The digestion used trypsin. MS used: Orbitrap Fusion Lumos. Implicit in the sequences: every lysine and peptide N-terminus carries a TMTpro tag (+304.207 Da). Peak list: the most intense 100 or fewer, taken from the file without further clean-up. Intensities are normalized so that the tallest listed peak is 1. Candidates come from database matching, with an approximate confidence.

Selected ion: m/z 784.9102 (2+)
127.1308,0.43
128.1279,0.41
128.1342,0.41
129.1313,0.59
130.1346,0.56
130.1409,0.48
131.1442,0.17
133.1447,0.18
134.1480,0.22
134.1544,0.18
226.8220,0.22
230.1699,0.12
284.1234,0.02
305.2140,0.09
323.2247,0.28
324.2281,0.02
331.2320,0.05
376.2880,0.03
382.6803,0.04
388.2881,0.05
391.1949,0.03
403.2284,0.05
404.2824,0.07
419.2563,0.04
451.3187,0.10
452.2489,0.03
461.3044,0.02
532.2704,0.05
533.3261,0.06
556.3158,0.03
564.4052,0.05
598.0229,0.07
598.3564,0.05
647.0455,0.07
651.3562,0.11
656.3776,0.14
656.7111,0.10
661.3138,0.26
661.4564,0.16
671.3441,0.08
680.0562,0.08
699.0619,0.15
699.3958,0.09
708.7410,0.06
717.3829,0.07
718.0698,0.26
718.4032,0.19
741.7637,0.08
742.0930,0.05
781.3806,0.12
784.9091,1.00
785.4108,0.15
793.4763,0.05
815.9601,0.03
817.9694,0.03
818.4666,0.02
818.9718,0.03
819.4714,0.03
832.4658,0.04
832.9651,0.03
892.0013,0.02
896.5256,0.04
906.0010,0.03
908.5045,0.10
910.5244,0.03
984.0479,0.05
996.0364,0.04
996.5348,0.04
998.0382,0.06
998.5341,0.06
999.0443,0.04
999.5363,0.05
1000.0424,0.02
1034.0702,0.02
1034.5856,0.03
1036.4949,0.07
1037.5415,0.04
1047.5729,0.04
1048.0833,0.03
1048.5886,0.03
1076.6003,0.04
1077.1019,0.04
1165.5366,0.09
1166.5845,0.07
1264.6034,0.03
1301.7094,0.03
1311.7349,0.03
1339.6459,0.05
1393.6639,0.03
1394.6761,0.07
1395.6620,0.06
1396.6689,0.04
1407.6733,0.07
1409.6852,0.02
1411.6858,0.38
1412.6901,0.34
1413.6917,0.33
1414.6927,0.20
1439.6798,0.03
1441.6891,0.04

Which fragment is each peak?
y3+ at 403.2284; y4+ at 532.2704; y5+ at 661.3138; y8+ at 1036.4949; y9+ at 1165.5366; b1+ at 404.2824; b2+ at 533.3261; b4+ at 793.4763; b5+ at 908.5045; b6+ at 1037.5415; b7+ at 1166.5845; a1+ at 376.2880; prec++ at 784.9091; whole tag at 305.2140; tag reporter at 127.1308; tag reporter at 128.1279; tag reporter at 128.1342; tag reporter at 129.1313; tag reporter at 130.1346; tag reporter at 130.1409; tag reporter at 131.1442; tag reporter at 133.1447; tag reporter at 134.1480; tag reporter at 134.1544; prec++ isotope at 785.4108

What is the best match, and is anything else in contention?
VELFDEEVER
ID confidence: 0.99

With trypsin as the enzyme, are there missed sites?
Missed sites: 0.

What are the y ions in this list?
y3, y4, y5, y8 and y9.

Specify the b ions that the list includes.
b1, b2, b4, b5, b6 and b7.